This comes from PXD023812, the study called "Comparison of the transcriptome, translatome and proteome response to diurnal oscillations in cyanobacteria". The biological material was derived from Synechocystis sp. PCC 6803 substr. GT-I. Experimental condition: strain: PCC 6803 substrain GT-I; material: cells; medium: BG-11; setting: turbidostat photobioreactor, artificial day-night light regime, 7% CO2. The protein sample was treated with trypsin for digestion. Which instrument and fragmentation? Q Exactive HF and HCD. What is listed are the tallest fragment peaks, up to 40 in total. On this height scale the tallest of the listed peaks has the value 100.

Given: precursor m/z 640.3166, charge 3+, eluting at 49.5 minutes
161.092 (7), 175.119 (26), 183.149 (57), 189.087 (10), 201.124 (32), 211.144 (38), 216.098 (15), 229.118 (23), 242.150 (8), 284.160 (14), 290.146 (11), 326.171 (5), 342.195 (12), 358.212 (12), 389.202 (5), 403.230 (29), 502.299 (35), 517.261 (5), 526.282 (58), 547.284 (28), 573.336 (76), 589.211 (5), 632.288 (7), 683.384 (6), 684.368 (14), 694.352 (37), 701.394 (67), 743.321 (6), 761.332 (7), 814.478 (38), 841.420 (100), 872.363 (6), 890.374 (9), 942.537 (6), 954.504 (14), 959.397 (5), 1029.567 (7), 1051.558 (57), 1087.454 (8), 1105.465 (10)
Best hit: TSLSQDEESQLQAVLDR - 0.99
Elemental formula: C78H131N23O33 | Matched intensity: 52% | Bond coverage: 14 of 16 | Organism: Synechocystis sp. | Neutral mass: 1917.928 Da
Assignments:
  161.092 a2+
  175.119 y1+
  189.087 b2+
  201.124 SL internal
  216.098 SQ internal
  242.150 QL internal
  284.160 b3-H2O+
  290.146 y2+
  342.195 y6-H2O++
  389.202 b4+
  403.230 y3+
  502.299 y4+
  517.261 b5+
  573.336 y5+
  632.288 b6+
  683.384 y6-H2O+
  684.368 y6-NH3+
  701.394 y6+
  743.321 b7-H2O+
  761.332 b7+
  814.478 y7+
  872.363 b8-H2O+
  890.374 b8+
  942.537 y8+
  959.397 b9-H2O+
  1029.567 y9+
  1087.454 b10-H2O+
  1105.465 b10+
Another precursor seems to contribute: VEPIFFGSVER, 2+, precursor 640.34. Ions: b2+ 229.118, b3+ 326.171, y5+ 547.284, y6+ 694.352, y7+ 841.420, y8+ 954.504, y9+ 1051.558